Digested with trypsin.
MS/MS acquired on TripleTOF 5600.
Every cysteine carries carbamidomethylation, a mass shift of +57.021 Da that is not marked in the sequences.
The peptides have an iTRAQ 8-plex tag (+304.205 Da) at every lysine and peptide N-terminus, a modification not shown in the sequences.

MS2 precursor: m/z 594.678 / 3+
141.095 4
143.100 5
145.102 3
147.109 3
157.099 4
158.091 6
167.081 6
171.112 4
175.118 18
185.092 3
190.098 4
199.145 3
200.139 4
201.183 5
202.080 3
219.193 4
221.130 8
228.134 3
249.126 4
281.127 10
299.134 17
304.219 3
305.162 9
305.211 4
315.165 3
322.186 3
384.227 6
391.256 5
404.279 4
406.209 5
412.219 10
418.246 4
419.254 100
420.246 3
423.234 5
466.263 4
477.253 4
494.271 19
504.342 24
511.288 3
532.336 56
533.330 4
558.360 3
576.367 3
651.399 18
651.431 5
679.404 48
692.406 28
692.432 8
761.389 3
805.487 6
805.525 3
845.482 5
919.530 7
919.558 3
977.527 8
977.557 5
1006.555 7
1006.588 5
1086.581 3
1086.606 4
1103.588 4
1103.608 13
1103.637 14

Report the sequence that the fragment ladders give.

At charge 3+, a precursor m/z of 594.678 gives a neutral mass of 1781.012 Da.

The y series goes from the C-terminus, and its starting value is water plus a proton (19.018):
y1 175.118: +156.100 = R
y2 322.186: +147.068 = F
y3 423.234: +101.048 = T
y4 494.271: +71.037 = A
y6 692.406: +198.135 = maybe V + V
y7 805.487: +113.081 = L/I
y8 919.530: +114.043 = N
y9 1006.555: +87.025 = S
y10 1103.608: +97.053 = P
From: last y ion; to: whole peptide (MH+); difference: 678.41 = an unread stretch

We read the b series from the N-terminus, starting from a proton (1.007):
b1 419.254: +418.247 = N with the terminal +304.21
b2 532.336: +113.082 = L/I
b3 679.404: +147.068 = F
b(n) 977.527: +298.123 = an unread stretch

Result: NLFPSNL[gap 198.135]ATFR, incomplete where a mass is shown. Each L may be isoleucine.

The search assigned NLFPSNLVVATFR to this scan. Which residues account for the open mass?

- VV: calculated 198.137, observed 198.135
Calculated mass 1781.014 Da; observed 1781.012 Da.

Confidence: confident, 99%
Peaks accounted for:
* 158.091 = y1-NH3
* 167.081 = int. PS-H2O
* 171.112 = int. VA
* 175.118 = y1
* 185.092 = int. PS
* 199.145 = int. VV
* 200.139 = int. NL-CO
* 202.080 = int. SN
* 228.134 = int. NL
* 299.134 = int. PSN
* 305.162 = y2-NH3
* 305.211 = tag ion
* 315.165 = int. SNL
* 322.186 = y2
* 391.256 = a1
* 406.209 = y3-NH3
* 412.219 = int. PSNL
* 419.254 = b1
* 423.234 = y3
* 494.271 = y4
* 504.342 = a2
* 511.288 = int. PSNLV
* 532.336 = b2
* 679.404 = b3
* 692.406 = y6
* 805.487 = y7
* 845.482 = b5-H2O
* 919.530 = y8
* 977.527 = b6
* 1006.555 = y9
* 1086.581 = y10-NH3
* 1103.608 = y10